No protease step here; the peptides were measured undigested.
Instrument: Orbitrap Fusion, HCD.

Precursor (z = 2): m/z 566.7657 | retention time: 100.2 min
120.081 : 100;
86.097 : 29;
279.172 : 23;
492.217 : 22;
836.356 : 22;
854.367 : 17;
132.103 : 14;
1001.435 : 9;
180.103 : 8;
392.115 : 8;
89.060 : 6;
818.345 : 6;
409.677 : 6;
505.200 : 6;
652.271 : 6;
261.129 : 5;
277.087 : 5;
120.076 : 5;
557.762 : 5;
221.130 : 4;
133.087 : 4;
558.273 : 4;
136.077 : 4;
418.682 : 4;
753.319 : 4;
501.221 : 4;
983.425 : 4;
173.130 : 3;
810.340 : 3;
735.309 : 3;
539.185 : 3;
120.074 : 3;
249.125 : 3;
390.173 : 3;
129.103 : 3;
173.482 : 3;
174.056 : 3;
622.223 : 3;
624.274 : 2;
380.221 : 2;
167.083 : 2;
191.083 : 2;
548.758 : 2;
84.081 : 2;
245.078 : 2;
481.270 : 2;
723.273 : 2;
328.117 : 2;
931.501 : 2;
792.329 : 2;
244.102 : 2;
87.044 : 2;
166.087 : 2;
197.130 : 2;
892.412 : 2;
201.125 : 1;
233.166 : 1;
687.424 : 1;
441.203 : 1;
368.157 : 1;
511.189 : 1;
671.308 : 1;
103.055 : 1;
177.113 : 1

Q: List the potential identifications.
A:
  IM(ox)EDFTTFL: 0.99

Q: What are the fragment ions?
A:
m/z 132.103: y1
m/z 279.172: y2
m/z 380.221: y3
m/z 481.270: y4
m/z 261.129: b2
m/z 390.173: b3
m/z 505.200: b4
m/z 652.271: b5
m/z 753.319: b6
m/z 854.367: b7
m/z 1001.435: b8
m/z 197.130: b2-CH4SO
m/z 441.203: b4-CH4SO
m/z 735.309: b6-H2O
m/z 836.356: b7-H2O
m/z 983.425: b8-H2O
m/z 624.274: a5
m/z 557.762: prec-H2O^2
m/z 221.130: int(FT-CO)
m/z 245.078: int(ED)
m/z 249.125: int(FT)
m/z 277.087: int(M(ox)E)
m/z 392.115: int(M(ox)ED)
m/z 539.185: int(M(ox)EDF)
m/z 86.097: imm L/I
m/z 120.081: imm F